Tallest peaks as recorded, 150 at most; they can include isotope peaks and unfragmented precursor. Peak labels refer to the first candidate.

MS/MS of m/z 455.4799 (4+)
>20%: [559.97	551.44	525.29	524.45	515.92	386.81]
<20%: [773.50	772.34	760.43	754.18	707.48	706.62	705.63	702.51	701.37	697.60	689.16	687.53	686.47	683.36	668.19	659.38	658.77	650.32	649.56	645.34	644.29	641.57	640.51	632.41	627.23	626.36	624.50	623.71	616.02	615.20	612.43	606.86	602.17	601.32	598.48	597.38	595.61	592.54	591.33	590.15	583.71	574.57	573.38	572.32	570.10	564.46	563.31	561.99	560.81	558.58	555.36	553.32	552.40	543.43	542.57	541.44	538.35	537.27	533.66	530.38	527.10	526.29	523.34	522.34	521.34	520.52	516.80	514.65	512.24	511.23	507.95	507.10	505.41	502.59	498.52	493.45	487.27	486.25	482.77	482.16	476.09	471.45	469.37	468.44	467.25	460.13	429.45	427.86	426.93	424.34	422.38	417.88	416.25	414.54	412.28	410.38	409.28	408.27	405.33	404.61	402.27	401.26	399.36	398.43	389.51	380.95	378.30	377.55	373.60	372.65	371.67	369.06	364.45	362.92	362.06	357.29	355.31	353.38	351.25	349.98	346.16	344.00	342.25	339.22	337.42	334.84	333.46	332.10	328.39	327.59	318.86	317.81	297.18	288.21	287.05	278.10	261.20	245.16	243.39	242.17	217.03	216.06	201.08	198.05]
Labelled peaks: y9++ at 524.45, y10++ at 559.97, b7++ at 386.81, b12++ at 649.56, y3 at 408.27, b4 at 486.25, b6 at 701.37, b13++ at 706.62, b13+++ at 471.45, y9+++ at 349.98, y11++ at 623.71, b5 at 573.38, y2 at 261.20, y4 at 522.34, b4 iso1 at 487.27, y3 iso1 at 409.28, b5 iso1 at 574.57, b2 at 242.17, b3 at 357.29, b7 at 772.34, b6 iso1 at 702.51, y4 iso1 at 523.34, b7 iso1 at 773.50
Putative peptide: KLN[Deamidated]ESQAPKADNNFNK (95%)
Modifications: deamidation on N3; Calculated monoisotopic mass: 1817.8908 Da; Precursor mass error: -0.2 ppm; Bond coverage: 9 of 15; From protein: Immunoglobulin G-binding protein A (spa, P38507); Taxon: Staphylococcus aureus; Observed mass: 1817.890 Da; Order not shown by the fragments: K1-L2, P8-N12, N15-K16

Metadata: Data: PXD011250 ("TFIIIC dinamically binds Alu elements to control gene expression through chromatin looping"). The biological source of the sample is Homo sapiens. The study examines how the RNA polymerase III factor TFIIIC binds Alu elements and shapes long-range chromatin contacts that control cell-cycle gene expression, notably during serum starvation. Chromatin immunoprecipitation of the TFIIIC subunit GTF3C2 (with rabbit IgG as control) from human breast cancer cells was followed by mass spectrometry to identify co-bound proteins. Recorded for this sample: extract: chromatin immunoprecipitation, on-bead tryptic digest. Digestion of the proteins employed trypsin. Fragmentation was carried out by CID, with LTQ Orbitrap Velos as the instrument. Fragment tolerance: 0.5 m/z.